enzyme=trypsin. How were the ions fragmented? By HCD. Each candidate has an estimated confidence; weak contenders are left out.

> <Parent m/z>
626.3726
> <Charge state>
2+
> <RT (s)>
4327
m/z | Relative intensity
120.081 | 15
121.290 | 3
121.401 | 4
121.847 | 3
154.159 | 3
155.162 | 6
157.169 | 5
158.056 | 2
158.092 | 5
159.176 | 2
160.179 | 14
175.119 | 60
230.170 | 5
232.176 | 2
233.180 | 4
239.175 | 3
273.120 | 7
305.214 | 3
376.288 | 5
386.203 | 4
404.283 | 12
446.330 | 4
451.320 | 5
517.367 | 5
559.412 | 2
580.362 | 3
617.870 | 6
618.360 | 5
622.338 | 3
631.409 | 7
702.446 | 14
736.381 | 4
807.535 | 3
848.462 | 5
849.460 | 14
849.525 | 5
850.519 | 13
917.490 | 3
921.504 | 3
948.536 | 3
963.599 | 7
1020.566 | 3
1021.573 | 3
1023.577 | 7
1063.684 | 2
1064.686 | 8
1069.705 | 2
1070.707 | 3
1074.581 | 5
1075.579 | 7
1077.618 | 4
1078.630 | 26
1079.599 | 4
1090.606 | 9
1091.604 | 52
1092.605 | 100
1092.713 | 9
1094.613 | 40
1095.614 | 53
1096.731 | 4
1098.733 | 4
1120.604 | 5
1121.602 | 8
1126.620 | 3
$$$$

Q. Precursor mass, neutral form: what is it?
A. 1250.731 Da = 2 × (m/z − 1.00728).

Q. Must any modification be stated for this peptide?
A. Yes, the following: a TMTpro tag on the N-terminus.

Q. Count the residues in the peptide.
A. It has 8 residues.

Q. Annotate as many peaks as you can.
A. y1 +R 175.12; y7 848.46; b1 +[+304.2071]-V 404.28; b2 +L 517.37; b3 +N 631.41; b4 +A 702.45; b7 +FLD 1077.62; y1-17 158.09; y2-17 273.12; y3-17 386.20; a1 376.29; F immonium 120.08; tag ion 305.21

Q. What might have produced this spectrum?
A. [+304.2071]-VLNAFLDR, probability 99%

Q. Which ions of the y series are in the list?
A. y1 and y7.

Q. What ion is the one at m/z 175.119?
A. The signal at m/z 175.119 corresponds to y1, namely the last residue (R), charge 1+.

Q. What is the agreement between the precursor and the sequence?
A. Compared with the calculated m/z (626.3727), the error amounts to -0.1 ppm.

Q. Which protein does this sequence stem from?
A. Cysteine protease ATG4B (Atg4b, Q8BGE6), residues 111 to 118.